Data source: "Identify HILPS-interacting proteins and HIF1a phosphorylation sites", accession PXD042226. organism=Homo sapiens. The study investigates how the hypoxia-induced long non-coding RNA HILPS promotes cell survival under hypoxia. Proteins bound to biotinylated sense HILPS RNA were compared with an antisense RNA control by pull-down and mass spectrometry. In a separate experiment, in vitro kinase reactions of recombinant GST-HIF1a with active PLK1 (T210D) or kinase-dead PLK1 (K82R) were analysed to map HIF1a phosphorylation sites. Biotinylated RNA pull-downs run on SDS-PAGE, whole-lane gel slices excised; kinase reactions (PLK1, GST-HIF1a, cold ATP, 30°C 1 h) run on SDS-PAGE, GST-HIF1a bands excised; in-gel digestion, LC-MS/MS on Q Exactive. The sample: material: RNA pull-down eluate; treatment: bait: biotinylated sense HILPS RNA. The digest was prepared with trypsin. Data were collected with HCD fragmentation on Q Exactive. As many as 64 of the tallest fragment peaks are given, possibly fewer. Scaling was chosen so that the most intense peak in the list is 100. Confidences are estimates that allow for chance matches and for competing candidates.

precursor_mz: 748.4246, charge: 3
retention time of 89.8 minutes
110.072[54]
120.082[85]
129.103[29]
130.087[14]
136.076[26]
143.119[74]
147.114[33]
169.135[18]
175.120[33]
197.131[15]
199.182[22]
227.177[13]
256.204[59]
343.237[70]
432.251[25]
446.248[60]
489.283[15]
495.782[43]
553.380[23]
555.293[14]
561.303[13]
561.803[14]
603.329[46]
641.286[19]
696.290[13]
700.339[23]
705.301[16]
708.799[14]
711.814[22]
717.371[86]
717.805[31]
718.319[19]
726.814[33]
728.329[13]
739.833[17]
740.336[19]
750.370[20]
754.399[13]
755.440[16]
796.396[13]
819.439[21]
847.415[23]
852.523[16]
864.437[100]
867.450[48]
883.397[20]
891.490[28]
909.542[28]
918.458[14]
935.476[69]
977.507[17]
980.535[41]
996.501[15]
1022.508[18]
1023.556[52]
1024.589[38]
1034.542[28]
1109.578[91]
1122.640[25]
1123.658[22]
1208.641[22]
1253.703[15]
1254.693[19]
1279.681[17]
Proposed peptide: LLH[Carbamidomethyl]YLGHVMVNGPTTPIPVK
Probability: 15%
Also possible: LLHYLGH[Carbamidomethyl]VMVNGPTTPIPVK 15%
Precursor neutral mass: 2242.252 Da
Annotation (best match): 343.237 (y(3)) | 446.248 (b(7)^2) | 110.072 (imm. H) | 495.782 (b(8)^2) | 147.114 (y(1)) | 129.103 (y(1)-H2O) | 891.490 (b(7)) | 909.542 (y(9)) | 136.076 (imm. Y) | 553.380 (y(5)) | 199.182 (a(2)) | 852.523 (y(8)) | 1253.703 (y(12)) | 561.803 (b(9)^2 iso1) | 130.087 (y(1)-NH3) | 227.177 (b(2)) | 561.303 (b(9)^2)